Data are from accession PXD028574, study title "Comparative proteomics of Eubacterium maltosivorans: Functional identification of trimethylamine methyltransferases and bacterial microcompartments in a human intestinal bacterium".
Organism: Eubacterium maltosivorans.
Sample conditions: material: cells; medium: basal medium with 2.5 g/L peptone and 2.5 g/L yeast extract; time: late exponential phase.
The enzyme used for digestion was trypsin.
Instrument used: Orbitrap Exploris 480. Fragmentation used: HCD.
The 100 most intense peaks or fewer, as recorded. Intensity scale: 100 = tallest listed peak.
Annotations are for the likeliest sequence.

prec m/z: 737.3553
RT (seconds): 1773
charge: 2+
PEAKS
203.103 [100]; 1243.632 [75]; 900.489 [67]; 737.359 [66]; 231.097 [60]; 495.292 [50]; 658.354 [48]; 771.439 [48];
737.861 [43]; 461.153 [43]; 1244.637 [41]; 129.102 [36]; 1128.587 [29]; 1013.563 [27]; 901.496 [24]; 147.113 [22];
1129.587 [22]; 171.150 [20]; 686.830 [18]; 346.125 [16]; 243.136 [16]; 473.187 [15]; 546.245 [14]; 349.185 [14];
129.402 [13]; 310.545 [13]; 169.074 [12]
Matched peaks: 147.113 y1 +K, 495.292 y4 +GKY, 658.354 y5 +Y, 771.439 y6 +L, 900.489 y7 +E, 1013.563 y8 +L, 1128.587 y9 +D, 1243.632 y10 +D, 686.830 y11(2+) +E, 231.097 b2 +TE, 346.125 b3 +D, 461.153 b4 +D, 129.102 y1-H2O, 203.103 a2, 737.359 p(2+), 243.136 internal LE, 349.185 internal YGK, 473.187 internal EDDL, 737.861 p(2+) M+1, 901.496 y7 M+1, 1129.587 y9 M+1, 1244.637 y10 M+1
Top candidate: TEDDLELYGKYK (confidence 99%)
Elemental formula: C66H100N14O24 | Bonds covered: 9 of 11 | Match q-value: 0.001 | Source protein: Formate--tetrahydrofolate ligase (fhs, A0A4P9C900) | Protein's organism: Eubacterium maltosivorans | Neutral mass: 1472.696 Da | Cleavage: one end was not made by the enzyme | Stretches of unproven order: G9-Y11